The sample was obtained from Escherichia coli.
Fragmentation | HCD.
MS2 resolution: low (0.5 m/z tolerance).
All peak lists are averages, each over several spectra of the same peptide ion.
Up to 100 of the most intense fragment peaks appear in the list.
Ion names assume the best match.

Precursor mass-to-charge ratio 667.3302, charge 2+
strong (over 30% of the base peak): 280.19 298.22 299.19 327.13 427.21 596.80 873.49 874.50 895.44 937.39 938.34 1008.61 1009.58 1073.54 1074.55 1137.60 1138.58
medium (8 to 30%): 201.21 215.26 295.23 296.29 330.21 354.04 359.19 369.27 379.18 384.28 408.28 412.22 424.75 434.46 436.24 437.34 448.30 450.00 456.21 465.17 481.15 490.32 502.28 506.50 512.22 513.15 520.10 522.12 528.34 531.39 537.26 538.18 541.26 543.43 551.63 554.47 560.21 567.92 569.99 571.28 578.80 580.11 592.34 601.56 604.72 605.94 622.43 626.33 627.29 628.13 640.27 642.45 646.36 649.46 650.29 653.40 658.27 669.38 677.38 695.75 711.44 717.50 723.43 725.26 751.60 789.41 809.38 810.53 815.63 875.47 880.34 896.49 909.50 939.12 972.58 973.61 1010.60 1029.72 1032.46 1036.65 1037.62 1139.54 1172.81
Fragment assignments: 717.50 y5 | 880.34 y6 +Y | 937.39 y7 +G | 1036.65 y8 +V | 1137.60 y9 +T | 298.22 b3 +PVT | 280.19 b3-H2O | 379.18 b4-H2O | 436.24 b5-H2O | 909.50 b8-H2O | 369.27 a4 | 938.34 y7 iso1 | 1037.62 y8 iso1
Top candidate: PVTVGYM(+15.99)YM(+15.99)LK, 0.99
PTMs: oxidation on M7 and oxidation on M9
Backbone bonds with an ion: 5 of 10